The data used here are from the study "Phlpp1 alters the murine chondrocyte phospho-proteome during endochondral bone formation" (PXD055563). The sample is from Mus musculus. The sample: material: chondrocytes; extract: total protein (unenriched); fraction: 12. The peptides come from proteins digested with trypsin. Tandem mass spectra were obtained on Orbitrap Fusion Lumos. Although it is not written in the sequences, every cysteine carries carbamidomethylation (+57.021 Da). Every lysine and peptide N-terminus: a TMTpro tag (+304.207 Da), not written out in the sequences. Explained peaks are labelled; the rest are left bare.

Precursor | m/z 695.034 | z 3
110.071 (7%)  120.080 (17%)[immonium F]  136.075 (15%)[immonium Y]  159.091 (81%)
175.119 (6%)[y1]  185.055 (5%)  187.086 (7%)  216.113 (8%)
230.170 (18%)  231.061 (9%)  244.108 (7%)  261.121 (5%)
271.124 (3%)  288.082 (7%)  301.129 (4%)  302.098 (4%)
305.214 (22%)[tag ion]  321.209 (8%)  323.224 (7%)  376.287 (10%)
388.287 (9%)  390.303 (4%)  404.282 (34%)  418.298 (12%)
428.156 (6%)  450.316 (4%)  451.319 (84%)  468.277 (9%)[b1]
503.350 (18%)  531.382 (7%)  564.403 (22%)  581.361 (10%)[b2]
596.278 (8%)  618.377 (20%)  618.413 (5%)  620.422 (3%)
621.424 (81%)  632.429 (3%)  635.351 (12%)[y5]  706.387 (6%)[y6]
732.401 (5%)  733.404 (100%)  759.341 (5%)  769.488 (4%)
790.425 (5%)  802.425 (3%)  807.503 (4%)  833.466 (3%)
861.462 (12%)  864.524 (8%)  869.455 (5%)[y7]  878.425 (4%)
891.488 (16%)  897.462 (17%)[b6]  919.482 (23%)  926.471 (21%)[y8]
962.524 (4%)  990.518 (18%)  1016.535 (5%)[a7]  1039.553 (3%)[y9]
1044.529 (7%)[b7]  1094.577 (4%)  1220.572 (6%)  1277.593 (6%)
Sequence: YLN[Deamidated]SGGFIGYAPYISR - 85%
PTMs: deamidation on N3 | Elemental formula: C92[13C]7H144N20[15N]2O27 | Theoretical neutral mass: 2082.0747 Da | Matched intensity: 17% | Bond coverage: 9 of 15 | Species: Mus musculus